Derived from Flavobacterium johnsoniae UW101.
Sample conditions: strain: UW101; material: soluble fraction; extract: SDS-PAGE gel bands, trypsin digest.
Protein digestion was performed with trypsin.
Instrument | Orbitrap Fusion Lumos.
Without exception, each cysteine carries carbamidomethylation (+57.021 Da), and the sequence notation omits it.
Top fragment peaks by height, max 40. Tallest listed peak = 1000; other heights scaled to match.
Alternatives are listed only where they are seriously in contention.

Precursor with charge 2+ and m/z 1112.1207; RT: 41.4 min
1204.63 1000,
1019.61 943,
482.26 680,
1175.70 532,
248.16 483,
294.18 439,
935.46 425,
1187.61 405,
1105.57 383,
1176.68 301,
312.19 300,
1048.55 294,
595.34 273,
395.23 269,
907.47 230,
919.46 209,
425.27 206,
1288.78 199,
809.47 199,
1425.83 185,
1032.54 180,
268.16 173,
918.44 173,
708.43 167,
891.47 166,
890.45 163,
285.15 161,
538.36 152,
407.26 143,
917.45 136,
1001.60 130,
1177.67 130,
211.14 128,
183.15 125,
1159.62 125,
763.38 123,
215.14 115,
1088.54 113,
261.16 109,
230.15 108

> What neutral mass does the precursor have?
Applying (m/z − 1.00728) × 2 yields 2222.227 Da.

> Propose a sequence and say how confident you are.
ATIGNLNNHIGVPLTLLSFTK
Posterior probability: 99%
Alternative assignments: none

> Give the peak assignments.
- b12, 1204.63
- y9, 1019.61
- y4, 482.26
- y11, 1175.70
- y2, 248.16
- int(PLT-H2O), 294.18
- b9, 935.46
- b12-NH3, 1187.61
- b11, 1105.57
- int(PLT), 312.19
- b10, 1048.55
- y5, 595.34
- y3, 395.23
- a9, 907.47
- int(PLTL), 425.27
- y12, 1288.78
- y7, 809.47
- y13, 1425.83
- b3-H2O, 268.16
- b9-NH3, 918.44
- y6, 708.43
- int(IGN), 285.15
- int(PLTLL), 538.36
- b9-H2O, 917.45
- y9-H2O, 1001.60
- int(PL), 211.14
- int(PL-CO), 183.15
- int(TI), 215.14
- b11-NH3, 1088.54
- y2-H2O, 230.15

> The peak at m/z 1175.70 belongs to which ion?
That peak, m/z 1175.70, is y11: the last 11 residues (GVPLTLLSFTK), charge 1+.

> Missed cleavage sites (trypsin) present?
Count: 0.